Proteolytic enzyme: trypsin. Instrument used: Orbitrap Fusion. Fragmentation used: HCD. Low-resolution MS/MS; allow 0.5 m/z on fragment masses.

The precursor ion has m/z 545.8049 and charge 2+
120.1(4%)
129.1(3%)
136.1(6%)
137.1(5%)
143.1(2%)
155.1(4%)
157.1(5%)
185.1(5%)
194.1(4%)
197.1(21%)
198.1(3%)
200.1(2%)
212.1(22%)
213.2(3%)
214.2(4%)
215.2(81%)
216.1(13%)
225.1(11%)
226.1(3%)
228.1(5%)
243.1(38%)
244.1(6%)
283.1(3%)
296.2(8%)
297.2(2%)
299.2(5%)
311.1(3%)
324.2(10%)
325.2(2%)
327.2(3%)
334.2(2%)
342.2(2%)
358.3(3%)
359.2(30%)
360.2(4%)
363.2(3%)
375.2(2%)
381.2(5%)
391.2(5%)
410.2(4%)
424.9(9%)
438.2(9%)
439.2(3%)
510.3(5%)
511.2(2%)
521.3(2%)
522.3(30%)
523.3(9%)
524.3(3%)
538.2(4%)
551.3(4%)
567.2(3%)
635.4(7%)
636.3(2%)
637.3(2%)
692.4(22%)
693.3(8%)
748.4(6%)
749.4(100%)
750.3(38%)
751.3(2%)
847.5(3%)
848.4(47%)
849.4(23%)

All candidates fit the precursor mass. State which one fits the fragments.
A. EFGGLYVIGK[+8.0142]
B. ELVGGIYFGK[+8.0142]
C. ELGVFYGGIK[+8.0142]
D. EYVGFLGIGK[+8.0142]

Answer: B
A count of matched b and y ions gives 5 for A, 12 for B, 6 for C and 3 for D.

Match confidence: 99%
Annotation:
* 749.4 = y7
* 215.2 = a2
* 848.4 = y8
* 243.1 = b2
* 750.3 = y7 M+1
* 359.2 = y3
* 522.3 = y4
* 849.4 = y8 M+1
* 692.4 = y6
* 212.1 = y2
* 225.1 = b2-H2O
* 324.2 = b3-H2O
* 523.3 = y4 M+1
* 424.9 = y8++
* 438.2 = b5-H2O
* 693.3 = y6 M+1
* 635.4 = y5
* 136.1 = imm Y
* 381.2 = b4-H2O
* 194.1 = y2-H2O
* 155.1 = y1
* 120.1 = imm F
* 360.2 = y3 M+1
* 551.3 = b6-H2O
* 439.2 = b5-H2O M+1
* 636.3 = y5 M+1